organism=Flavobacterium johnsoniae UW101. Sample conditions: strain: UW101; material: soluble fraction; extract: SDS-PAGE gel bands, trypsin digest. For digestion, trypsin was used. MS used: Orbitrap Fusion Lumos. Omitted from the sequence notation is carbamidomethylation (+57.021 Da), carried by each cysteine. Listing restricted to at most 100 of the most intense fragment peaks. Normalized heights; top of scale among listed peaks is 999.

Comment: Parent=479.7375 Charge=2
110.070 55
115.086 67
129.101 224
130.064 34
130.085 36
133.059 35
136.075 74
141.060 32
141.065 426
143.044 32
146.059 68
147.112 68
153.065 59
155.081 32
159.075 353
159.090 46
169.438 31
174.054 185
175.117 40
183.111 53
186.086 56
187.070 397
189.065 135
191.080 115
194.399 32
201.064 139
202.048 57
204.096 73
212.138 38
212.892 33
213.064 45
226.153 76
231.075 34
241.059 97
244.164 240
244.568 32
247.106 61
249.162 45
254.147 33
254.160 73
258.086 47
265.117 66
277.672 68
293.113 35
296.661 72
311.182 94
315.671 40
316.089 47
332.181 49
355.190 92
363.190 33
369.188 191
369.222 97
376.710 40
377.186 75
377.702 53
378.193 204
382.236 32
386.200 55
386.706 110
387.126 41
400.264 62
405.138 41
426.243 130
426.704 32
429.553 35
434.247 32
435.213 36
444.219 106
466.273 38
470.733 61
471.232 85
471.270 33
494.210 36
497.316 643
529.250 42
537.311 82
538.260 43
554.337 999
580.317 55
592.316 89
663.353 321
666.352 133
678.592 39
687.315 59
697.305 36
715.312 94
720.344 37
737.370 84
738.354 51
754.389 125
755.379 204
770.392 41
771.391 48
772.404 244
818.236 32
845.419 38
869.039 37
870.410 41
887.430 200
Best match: ADW[Dioxidation]GPRPK
Conf.: 90%
Next best: none close
Mods: dioxidation on W3; Formula: C42H63N13O13; Calculated mass: 957.4668 Da; Precursor mass error: -6.7 ppm; Share of listed intensity explained: 51%; Bonds covered: 7 of 7; Protein match: Thioredoxin family protein (Fjoh_0571, A5FMG8); Organism: Flavobacterium johnsoniae; Precursor neutral mass: 957.460 Da; Order not fixed by the main ion series: none
Identified fragments: {"129.101": "y1-H2O", "130.085": "y1-NH3", "147.112": "y1", "155.081": "int. GP", "159.075": "a2", "159.090": "W immonium", "187.070": "b2", "226.153": "y2-H2O", "244.164": "y2", "249.162": "y4²⁺", "254.160": "int. PR", "277.672": "y5²⁺", "311.182": "int. GPR", "378.193": "y6-NH3²⁺", "386.706": "y6²⁺", "387.126": "b3-H2O", "400.264": "y3", "405.138": "b3", "435.213": "y7-H2O²⁺", "444.219": "y7²⁺", "470.733": "precursor-H2O²⁺", "497.316": "y4", "529.250": "int. W[Dioxidation]GPR", "537.311": "y5-NH3", "554.337": "y5", "687.315": "a6", "697.305": "b6-H2O", "715.312": "b6", "755.379": "y6-NH3", "772.404": "y6", "870.410": "y7-NH3", "887.430": "y7"}